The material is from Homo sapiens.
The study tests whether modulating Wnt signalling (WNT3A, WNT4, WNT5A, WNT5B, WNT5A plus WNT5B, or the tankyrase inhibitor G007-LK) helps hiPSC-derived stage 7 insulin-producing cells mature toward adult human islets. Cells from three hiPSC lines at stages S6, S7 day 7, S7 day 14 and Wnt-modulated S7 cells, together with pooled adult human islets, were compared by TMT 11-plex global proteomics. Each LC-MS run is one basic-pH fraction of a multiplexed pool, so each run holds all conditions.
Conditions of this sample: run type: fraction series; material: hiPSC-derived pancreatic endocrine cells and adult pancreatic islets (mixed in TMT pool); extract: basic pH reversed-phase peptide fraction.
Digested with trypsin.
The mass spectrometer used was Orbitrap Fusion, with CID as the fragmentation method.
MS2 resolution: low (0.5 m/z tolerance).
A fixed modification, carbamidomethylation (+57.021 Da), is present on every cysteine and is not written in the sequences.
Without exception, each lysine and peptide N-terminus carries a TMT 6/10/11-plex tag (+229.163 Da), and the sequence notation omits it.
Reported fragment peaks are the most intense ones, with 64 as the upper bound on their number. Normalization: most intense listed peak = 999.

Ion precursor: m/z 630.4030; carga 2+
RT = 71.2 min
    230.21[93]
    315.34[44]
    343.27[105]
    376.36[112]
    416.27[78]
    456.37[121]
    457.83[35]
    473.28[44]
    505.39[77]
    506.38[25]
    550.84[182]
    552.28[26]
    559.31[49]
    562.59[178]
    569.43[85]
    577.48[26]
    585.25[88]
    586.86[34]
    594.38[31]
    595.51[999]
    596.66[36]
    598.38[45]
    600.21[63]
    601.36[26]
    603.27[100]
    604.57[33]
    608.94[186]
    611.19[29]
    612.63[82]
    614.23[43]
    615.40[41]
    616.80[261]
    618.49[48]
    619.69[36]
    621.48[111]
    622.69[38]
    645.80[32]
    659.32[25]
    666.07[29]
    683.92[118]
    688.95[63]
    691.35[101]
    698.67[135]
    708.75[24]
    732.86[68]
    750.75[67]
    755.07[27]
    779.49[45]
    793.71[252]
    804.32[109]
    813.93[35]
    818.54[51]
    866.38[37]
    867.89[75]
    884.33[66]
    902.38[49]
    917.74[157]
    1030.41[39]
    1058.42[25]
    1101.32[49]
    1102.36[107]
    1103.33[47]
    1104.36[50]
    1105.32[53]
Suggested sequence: LLLEGEK - high, 99%
Precursor error: +1.0 ppm | Bond coverage: 6 of 6 | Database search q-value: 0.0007 | From protein: Nesprin-2 (SYNE2, Q8WXH0) | Protein positions: 2140-2146 | Neutral mass: 1258.791 Da | Residues the ladder does not order: none
Peak assignments:
- a1+, 315.34
- b1+, 343.27
- y1+, 376.36
- b2+, 456.37
- y2+, 505.39
- y2+ isotope, 506.38
- y3+, 562.59
- b3+, 569.43
- parent-H2O++, 621.48
- y4+, 691.35
- b4+, 698.67
- y5+, 804.32
- y6+, 917.74